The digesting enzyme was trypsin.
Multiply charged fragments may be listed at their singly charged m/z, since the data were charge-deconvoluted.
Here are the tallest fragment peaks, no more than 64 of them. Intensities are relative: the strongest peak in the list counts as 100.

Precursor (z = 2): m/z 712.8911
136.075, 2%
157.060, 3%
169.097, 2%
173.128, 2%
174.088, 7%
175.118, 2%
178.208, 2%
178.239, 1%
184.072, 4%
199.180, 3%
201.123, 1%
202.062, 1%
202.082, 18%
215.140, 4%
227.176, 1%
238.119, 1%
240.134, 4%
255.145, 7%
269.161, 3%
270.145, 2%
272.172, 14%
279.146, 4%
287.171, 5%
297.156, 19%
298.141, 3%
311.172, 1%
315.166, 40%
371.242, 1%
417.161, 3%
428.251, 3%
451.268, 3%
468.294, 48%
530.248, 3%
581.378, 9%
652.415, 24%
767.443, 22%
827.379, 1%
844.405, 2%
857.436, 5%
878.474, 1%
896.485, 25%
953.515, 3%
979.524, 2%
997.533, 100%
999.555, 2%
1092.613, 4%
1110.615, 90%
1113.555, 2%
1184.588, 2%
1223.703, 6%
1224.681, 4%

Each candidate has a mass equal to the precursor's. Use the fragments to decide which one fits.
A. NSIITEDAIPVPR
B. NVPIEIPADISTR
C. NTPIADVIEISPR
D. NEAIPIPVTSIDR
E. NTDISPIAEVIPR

A: NSIITEDAIPVPR. Matched b and y fragment ions: 15 for A, 2 for B, 3 for C, 1 for D and 2 for E.

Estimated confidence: 0.99
Fragment assignments:
997.533	y9
1110.615	y10
468.294	y4
315.166	b3
896.485	y8
652.415	y6
767.443	y7
297.156	b3-H2O
202.082	b2
272.172	y2
581.378	y5
174.088	a2
255.145	y2-NH3
1223.703	y11
287.171	a3
215.140	internal IT
184.072	b2-H2O
1092.613	y10-H2O
199.180	internal II-CO
298.141	b3-NH3
428.251	b4
417.161	internal TEDA
451.268	y4-NH3
175.118	y1
844.405	b8
173.128	internal SI-CO
979.524	y9-H2O
827.379	b8-NH3
227.176	internal II
201.123	internal SI
371.242	y3
878.474	y8-H2O